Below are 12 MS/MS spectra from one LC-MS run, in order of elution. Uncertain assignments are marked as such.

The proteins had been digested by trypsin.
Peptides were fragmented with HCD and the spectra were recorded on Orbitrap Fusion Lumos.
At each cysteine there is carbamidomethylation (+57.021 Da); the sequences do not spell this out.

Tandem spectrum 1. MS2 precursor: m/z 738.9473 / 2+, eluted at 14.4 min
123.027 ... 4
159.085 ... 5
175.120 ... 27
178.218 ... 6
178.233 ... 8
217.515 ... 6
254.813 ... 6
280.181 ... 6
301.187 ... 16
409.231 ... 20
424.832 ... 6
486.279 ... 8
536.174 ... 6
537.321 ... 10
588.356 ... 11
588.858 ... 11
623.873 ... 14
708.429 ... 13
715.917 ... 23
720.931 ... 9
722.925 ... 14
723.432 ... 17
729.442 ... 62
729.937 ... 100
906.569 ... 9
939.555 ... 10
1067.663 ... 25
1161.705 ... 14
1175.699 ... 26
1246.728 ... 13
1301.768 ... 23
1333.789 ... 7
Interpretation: KTAPSIGGVKKPHR picked at isotope +1
Confidence: favoured, 70%
Assigned peaks:
729.937: precursor-NH3++
729.442: precursor-H2O++
175.120: y1+
1175.699: y11+
1067.663: b11+
1301.768: b13+
409.231: y3+
301.187: b3+
623.873: y12++
1246.728: y12+
588.858: y11++ M+1
588.356: y11++
537.321: y4+
939.555: b10+

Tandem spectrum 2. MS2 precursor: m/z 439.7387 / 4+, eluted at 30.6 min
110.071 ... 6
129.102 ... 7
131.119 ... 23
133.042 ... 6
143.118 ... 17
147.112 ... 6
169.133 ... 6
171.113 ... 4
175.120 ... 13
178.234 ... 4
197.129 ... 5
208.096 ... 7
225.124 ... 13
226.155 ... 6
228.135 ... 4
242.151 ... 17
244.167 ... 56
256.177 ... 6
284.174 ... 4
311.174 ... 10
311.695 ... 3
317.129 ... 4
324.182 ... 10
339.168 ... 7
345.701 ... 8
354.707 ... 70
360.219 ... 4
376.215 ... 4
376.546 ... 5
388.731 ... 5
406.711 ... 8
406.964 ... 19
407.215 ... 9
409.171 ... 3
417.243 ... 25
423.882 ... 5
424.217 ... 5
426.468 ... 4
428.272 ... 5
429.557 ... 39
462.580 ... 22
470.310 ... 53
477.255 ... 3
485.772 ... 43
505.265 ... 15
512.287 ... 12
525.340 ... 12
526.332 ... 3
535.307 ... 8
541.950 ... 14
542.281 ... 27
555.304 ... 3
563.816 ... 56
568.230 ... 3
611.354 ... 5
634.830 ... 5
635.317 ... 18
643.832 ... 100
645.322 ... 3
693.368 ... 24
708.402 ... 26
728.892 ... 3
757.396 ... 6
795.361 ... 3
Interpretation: LQGAVCGVHGGPPPPRR picked at isotope +1
Confidence: secure, 99%
Molecular formula: C75H123N27O20S; Calculated mass: 1753.9158 Da; Intensity explained: 52%
Assigned peaks:
643.832: y12++
563.816: y11++
485.772: y9++
429.557: y12+++
417.243: y8++
693.368: y13++
462.580: y13+++
635.317: y12-NH3++
143.118: AV-CO internal
242.151: b2+
505.265: y15+++
175.120: y1+
225.124: b2-NH3+
324.182: y9+++
535.307: y10++
133.042: imm(C(cam))
110.071: imm(H)
757.396: y15++
376.546: y11+++ M+1
388.731: y7++
428.272: y3+
360.219: y6++
317.129: VCG internal
228.135: GAV internal
171.113: AV internal
376.215: y11+++
728.892: y14++
555.304: y11-NH3++
477.255: y9-NH3++
311.695: y5++

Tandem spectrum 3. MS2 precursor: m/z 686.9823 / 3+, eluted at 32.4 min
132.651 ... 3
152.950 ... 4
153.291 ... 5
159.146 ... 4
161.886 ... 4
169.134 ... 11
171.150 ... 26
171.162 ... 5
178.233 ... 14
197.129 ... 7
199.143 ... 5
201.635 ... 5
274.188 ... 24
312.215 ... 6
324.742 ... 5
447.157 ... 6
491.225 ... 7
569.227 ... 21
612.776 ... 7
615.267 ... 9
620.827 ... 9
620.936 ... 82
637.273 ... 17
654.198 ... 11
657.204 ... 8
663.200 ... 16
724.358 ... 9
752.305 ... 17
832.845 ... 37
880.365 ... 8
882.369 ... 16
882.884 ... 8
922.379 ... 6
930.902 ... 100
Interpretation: VVPVCRPNPCQN(+0.98)GGTCSR
Confidence: probable, 90%
Molecular formula: C81H135N29O28S3; Calculated mass: 2057.9193 Da; Precursor mass error: +2.8 ppm; Intensity explained: 69%
Assigned peaks:
930.902: y16++
620.936: y16+++
832.845: y14++
171.150: a2+
569.227: y10++
752.305: y7+
637.273: y6+
882.369: y15++
169.134: VP-CO internal
724.358: PVCRPN internal
880.365: y8+
197.129: VP internal
922.379: y16-NH3++
199.143: b2+

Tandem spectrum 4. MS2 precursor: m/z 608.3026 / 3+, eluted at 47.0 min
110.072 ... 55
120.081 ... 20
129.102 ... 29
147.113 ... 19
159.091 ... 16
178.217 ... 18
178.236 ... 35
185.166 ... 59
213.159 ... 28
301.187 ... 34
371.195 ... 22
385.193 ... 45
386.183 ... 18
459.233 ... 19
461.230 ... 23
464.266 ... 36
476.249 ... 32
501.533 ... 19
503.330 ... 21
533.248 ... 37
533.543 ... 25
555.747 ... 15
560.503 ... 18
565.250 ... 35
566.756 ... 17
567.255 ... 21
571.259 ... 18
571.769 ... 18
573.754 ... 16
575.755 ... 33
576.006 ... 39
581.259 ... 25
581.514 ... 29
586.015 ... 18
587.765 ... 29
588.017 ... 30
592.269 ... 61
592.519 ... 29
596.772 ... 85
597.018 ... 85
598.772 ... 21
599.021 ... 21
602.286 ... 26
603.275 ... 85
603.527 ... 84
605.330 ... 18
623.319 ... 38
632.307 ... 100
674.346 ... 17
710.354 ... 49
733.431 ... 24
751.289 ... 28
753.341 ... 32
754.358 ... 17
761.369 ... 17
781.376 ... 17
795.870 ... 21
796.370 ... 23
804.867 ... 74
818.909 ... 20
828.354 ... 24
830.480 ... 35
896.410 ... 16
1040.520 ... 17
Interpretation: LVYREYTDASFSNQK picked at isotope +2
Confidence: secure, 99%
Molecular formula: C81H121N21O27; Calculated mass: 1819.8741 Da; Intensity explained: 22%
Assigned peaks:
804.867: y13++
185.166: a2+
710.354: y6+
623.319: y5+
476.249: y4+
129.102: y1-H2O+
213.159: b2+
796.370: y13-NH3++
795.870: y13-H2O++
120.081: imm(F)
147.113: y1+
571.769: y10-H2O++
1040.520: b8+
781.376: y7+
896.410: y8+

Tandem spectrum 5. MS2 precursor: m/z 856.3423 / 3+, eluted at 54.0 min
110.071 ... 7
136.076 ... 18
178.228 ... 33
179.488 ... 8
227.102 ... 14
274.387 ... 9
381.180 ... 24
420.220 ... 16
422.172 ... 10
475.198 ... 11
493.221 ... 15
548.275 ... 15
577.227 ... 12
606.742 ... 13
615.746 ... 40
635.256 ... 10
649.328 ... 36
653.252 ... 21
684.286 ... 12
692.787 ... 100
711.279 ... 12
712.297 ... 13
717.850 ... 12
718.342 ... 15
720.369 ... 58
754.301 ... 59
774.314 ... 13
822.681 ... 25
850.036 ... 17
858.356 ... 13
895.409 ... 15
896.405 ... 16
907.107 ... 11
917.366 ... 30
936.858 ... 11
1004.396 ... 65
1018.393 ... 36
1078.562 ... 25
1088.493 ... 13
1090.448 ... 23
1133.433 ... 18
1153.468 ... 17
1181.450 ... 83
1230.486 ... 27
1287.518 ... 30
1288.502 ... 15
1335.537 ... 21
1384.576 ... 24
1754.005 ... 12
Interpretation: LDGCQHFCYPGPESYTCSCAR picked at isotope +2
Confidence: secure, 99%
Molecular formula: C106H153N31O36S4; Calculated mass: 2563.9977 Da; Intensity explained: 60%
Assigned peaks:
692.787: y12++
1181.450: b9+
1004.396: y8+
754.301: y6+
615.746: y10++
1018.393: b8+
1287.518: y11+
917.366: y7+
1230.486: y10+
381.180: PGPE internal
1384.576: y12+
1335.537: b11+
653.252: y5+
1133.433: y9+
136.076: imm(Y)
493.221: y4+
227.102: PE internal
858.356: b7+
774.314: y13++
606.742: y10-H2O++
711.279: b6+
635.256: y11-H2O++
110.071: imm(H)

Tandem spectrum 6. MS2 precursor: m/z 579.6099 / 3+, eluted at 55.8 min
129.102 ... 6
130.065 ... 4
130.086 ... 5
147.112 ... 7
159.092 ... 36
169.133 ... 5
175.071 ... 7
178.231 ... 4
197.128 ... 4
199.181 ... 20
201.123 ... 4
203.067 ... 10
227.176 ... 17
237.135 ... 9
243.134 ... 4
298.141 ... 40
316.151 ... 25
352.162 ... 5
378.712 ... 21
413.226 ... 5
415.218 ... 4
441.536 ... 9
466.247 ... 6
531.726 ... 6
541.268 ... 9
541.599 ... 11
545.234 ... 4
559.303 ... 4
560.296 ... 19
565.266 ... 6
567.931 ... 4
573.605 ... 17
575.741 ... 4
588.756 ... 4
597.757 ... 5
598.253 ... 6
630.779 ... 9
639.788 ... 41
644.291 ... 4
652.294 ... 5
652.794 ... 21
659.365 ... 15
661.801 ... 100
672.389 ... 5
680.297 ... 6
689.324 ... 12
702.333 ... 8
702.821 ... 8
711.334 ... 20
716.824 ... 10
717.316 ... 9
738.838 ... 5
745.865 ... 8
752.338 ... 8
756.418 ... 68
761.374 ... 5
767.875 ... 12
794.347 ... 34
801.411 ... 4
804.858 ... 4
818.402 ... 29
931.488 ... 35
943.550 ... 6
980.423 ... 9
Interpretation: DSLVPATPENIQEASK and a potassium ion in place of a proton (+37.956 Da), position not fixed by the fragments
Confidence: outside chance, 35%
Assigned peaks:
661.801: y12++
298.141: b3-H2O+
316.151: b3+
652.794: y12-H2O++
711.334: y13++
573.605: precursor-H2O+++
767.875: y14++
541.599: y15+++ M+1
203.067: b2+
541.268: y15+++
702.821: y13-NH3++
702.333: y13-H2O++
147.112: y1+
175.071: a2+
129.102: y1-H2O+
130.086: y1-NH3+
415.218: b4+

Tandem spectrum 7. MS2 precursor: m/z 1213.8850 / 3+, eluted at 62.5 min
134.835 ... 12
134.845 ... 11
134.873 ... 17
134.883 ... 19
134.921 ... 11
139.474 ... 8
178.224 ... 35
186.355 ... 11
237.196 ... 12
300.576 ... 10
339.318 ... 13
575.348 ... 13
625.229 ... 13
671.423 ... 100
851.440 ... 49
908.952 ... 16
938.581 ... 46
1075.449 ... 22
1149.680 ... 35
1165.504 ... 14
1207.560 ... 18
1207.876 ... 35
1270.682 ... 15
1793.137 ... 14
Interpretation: TCQGNGRWDGETAICDDGATYCPNPGIPLGTRK picked at isotope +2
Confidence: uncertain, 60%
Assigned peaks:
671.423: y6+
851.440: y16++
938.581: y9+
1149.680: y11+
1075.449: b9+
1207.560: precursor-NH3+++
908.952: y17++
575.348: y11++

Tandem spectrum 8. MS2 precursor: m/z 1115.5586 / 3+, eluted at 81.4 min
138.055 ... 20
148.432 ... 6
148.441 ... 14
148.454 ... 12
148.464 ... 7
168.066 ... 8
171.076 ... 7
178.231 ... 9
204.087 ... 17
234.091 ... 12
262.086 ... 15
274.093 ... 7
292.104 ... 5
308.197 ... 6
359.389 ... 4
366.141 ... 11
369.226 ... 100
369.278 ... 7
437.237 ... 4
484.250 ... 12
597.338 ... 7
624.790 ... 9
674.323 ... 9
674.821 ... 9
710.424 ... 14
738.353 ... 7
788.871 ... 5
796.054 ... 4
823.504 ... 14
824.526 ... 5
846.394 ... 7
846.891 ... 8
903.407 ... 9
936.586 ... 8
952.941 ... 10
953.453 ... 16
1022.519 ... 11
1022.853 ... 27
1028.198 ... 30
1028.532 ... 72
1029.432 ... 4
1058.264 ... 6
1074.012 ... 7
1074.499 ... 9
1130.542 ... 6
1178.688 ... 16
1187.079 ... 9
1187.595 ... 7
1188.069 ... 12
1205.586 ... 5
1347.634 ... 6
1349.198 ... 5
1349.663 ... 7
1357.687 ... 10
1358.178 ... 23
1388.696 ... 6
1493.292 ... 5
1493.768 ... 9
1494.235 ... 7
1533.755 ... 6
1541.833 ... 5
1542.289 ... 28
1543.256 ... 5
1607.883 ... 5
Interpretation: CTPPIEVSQCHEAVQTDNVNQLLLLDPPR picked at isotope +1
Confidence: favoured, 80%
Not ruled out: CTPPIEVSQCHEAVQ(+0.98)TDNVNQLLLLDPPR, outside chance, 5%
Assigned peaks (best match):
369.226: y3+
1028.532: y27+++ M+1
1028.198: y27+++
1178.688: y10+
262.086: b2+
710.424: y6+
823.504: y7+
234.091: a2+
484.250: y4+
1074.499: b19-H2O++
936.586: y8+
597.338: y5+
308.197: PPI internal
1607.883: y14+
437.237: PPIE internal

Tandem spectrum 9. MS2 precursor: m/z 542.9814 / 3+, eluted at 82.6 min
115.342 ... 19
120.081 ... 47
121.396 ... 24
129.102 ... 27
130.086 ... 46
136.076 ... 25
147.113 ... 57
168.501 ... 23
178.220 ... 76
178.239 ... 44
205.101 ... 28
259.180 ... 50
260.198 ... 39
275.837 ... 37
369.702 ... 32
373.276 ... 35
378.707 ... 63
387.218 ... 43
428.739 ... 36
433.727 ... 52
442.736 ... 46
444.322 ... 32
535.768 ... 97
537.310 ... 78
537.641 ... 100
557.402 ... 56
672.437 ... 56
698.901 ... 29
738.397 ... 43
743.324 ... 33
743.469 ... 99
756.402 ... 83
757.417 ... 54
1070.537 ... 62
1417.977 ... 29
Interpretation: (+26.02)-LFREPSQADIALLK
Confidence: favoured, 75%
Assigned peaks:
537.641: precursor-NH3+++ M+1
743.469: y7+
535.768: b9++
756.402: b6+
537.310: precursor-NH3+++
378.707: b6++
1070.537: b9+
147.113: y1+
557.402: y5+
672.437: y6+
433.727: b7-H2O++
259.180: a2+
120.081: imm(F)
442.736: b7++
130.086: y1-NH3+
738.397: b6-H2O+
260.198: y2+
373.276: y3+
369.702: b6-H2O++
444.322: y4+
129.102: y1-H2O+

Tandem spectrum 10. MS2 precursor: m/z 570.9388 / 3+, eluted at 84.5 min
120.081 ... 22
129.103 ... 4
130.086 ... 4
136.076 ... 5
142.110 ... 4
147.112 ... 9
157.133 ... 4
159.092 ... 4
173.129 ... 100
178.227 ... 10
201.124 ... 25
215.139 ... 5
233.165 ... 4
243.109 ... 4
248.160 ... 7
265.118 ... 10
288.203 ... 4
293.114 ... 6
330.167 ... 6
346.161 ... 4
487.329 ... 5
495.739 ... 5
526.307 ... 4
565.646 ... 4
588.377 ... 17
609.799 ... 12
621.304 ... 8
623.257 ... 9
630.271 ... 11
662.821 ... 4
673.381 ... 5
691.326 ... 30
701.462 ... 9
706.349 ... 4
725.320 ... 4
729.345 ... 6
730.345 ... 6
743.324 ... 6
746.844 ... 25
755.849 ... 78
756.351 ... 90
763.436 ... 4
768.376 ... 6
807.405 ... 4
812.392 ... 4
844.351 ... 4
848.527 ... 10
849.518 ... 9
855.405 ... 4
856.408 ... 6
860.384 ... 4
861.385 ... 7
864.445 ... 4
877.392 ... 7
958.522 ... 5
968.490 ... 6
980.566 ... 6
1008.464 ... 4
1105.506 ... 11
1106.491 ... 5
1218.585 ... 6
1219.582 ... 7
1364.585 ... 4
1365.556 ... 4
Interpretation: SLEYLDLSFNQMTK + a sodium ion in place of a proton (+21.982 Da) (site open)
Confidence: probable, 90%
Assigned peaks:
173.129: a2+
756.351: y12++ M+1
755.849: y12++
691.326: y11++
746.844: y12-H2O++
201.124: b2+
120.081: imm(F)
609.799: y10++
1105.506: y9+
265.118: EY-CO internal
147.112: y1+
621.304: y5+
248.160: y2+
1219.582: y10+ M+1
1218.585: y10+
743.324: b6+
856.408: b7+
768.376: y6+
330.167: b3+
968.490: y8+
293.114: EY internal
136.076: imm(Y)
855.405: y7+
812.392: y13++
243.109: NQ internal
130.086: y1-NH3+
129.103: y1-H2O+
725.320: b6-H2O+

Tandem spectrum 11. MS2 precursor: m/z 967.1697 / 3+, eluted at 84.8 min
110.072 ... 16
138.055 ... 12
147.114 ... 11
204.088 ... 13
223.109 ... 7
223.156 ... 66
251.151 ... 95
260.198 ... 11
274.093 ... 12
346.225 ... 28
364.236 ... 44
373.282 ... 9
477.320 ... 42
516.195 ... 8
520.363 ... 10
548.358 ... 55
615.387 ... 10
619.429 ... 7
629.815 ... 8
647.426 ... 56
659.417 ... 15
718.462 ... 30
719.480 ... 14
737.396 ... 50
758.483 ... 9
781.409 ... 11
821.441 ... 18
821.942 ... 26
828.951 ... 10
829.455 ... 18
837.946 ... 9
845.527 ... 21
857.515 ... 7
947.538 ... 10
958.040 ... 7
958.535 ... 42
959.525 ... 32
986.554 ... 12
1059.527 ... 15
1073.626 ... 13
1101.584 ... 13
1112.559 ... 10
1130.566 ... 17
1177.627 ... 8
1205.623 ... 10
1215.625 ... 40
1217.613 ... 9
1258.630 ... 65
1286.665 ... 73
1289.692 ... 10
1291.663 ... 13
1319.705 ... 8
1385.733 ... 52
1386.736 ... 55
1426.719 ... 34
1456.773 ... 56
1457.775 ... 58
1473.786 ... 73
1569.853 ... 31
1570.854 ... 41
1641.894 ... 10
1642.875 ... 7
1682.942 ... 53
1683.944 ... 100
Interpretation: SYCLLAHLTAQPAPSSEDLSVATQIVK
Confidence: probable, 90%
Molecular formula: C127H207N33O42S; Calculated mass: 2898.4797 Da; Precursor mass error: +2.6 ppm; Intensity explained: 31%
Assigned peaks:
1473.786: y14+
1258.630: b11+
1457.775: y14-NH3+ M+1
1456.773: y14-NH3+
737.396: y14++
1426.719: b13+
821.942: y16++ M+1
821.441: y16++
1130.566: b10+
110.072: imm(H)
659.417: y6+
1059.527: b9+
1073.626: y10+
147.114: y1+
1112.559: b10-H2O+
1289.692: y12+
1641.894: y16+
758.483: y7+
629.815: b11++
516.195: PSSED internal
223.109: a2+

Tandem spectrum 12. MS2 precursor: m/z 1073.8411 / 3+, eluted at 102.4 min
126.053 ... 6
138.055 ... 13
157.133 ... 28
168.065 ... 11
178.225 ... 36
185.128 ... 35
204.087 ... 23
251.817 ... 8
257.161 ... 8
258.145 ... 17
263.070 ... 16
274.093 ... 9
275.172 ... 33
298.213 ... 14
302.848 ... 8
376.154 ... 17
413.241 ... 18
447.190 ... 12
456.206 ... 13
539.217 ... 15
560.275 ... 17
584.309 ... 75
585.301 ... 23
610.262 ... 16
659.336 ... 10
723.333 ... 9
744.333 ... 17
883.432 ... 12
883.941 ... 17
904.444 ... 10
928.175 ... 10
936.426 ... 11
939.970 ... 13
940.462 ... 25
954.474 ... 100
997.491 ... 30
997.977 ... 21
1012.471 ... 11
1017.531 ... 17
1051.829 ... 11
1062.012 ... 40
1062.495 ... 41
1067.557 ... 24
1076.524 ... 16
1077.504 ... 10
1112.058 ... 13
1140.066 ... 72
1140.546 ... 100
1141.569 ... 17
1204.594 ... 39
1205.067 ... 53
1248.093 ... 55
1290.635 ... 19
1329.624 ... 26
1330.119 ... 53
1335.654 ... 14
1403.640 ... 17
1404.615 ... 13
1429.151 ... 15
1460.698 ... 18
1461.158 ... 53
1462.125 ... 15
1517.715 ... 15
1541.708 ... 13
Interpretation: ALIDM(+15.99)YSEGVEDLGEMIMHLPLCPPDQK picked at isotope +2
Confidence: secure, 99%
Molecular formula: C139H221N33O46S4; Calculated mass: 3216.4851 Da; Intensity explained: 54%
Assigned peaks:
954.474: y8+
584.309: y5+
1140.066: y20++
1248.093: y22++
1330.119: y23++ M+1
1062.012: y18++
1204.594: y10+
185.128: b2+
275.172: y2+
997.491: y17++
157.133: a2+
1329.624: y23++
1067.557: y9+
413.241: b4+
376.154: IDM(+15.99) internal
744.333: y6+
883.941: y15++ M+1
258.145: y2-NH3+
560.275: b5+
263.070: DM(+15.99) internal
539.217: IDM(+15.99)Y internal
298.213: b3+
1335.654: y11+
939.970: y16++
883.432: y15++
1077.504: b10-H2O+
659.336: y11-H2O++
723.333: b6+
257.161: y2-H2O+